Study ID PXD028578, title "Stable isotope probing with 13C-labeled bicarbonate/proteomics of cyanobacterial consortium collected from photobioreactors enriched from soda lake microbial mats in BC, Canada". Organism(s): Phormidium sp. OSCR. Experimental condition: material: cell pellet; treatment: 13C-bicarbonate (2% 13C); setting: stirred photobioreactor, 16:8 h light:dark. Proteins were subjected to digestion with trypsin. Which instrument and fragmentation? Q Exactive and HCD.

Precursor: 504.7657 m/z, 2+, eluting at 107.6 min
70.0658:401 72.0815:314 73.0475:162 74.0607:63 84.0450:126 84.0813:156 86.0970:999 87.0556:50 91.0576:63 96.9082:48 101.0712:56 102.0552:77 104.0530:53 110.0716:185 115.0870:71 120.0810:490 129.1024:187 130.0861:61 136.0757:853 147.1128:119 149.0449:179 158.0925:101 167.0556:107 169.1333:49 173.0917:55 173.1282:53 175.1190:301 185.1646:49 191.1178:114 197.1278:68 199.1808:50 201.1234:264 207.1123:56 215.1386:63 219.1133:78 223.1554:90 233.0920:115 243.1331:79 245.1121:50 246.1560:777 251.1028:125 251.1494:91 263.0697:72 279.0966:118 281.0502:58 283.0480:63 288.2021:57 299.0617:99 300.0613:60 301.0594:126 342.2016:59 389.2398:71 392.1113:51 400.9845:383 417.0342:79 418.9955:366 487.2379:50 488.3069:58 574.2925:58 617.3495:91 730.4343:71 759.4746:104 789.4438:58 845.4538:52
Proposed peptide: YDIEVIEK
Conf.: 90%
Mods: none
Elemental formula: C46H73N9O16
Monoisotopic mass: 1007.5175 Da
Intensity explained: 37%
Bonds covered: 6 of 7
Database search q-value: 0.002
Source protein: Magnesium-protoporphyrin IX monomethyl ester [oxidative] cyclase (acsF, A0A1U7J479)
Protein positions: 270-277
Termini: one end was not made by the enzyme
Assignments: 72.08 immonium V; 84.05 immonium E-H2O; 84.08 immonium K-NH3; 86.10 immonium L/I; 102.06 immonium E; 129.10 y1-H2O; 130.09 y1-NH3; 136.08 immonium Y; 147.11 y1; 251.10 a2; 279.10 b2; 342.20 int(IEV); 389.24 y3; 488.31 y4; 617.35 y5; 730.43 y6; 845.45 y7